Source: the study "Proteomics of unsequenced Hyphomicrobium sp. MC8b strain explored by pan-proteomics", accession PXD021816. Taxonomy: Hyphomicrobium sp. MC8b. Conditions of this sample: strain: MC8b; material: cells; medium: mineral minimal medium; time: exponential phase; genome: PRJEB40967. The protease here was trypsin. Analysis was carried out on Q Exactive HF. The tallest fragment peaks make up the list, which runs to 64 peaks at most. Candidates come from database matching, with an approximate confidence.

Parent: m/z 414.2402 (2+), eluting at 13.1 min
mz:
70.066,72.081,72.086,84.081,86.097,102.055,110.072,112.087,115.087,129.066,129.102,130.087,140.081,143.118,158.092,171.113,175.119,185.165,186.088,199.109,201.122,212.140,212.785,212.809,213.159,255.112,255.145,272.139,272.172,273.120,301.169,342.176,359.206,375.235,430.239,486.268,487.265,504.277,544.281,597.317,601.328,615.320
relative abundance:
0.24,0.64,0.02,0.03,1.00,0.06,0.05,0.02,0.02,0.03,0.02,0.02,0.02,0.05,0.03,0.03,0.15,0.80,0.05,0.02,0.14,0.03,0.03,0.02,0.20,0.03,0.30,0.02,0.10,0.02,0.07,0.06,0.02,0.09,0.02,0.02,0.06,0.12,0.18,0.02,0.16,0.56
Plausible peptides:
1. LVAGGASPR 99%
Molecular formula: C35H62N12O11 | Precursor mass error: -0.3 ppm | Explained intensity: 82% | Bond coverage: 7 of 8 | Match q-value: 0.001 | Observed mass: 826.466 Da | Stretches of unproven order: L1-V2
Assignments: [(70.07, "imm P"), (72.08, "imm V"), (86.10, "imm L/I"), (112.09, "imm R-NH3"), (129.07, "AG internal"), (143.12, "VA-CO internal"), (158.09, "y1-NH3"), (171.11, "VA internal"), (175.12, "y1"), (185.17, "a2"), (186.09, "AGG internal"), (213.16, "b2"), (255.15, "y2-NH3"), (272.17, "y2"), (273.12, "GGAS internal"), (342.18, "y3-NH3"), (359.21, "y3"), (430.24, "y4"), (487.27, "y5"), (544.28, "y6"), (597.32, "y7-H2O"), (615.32, "y7")]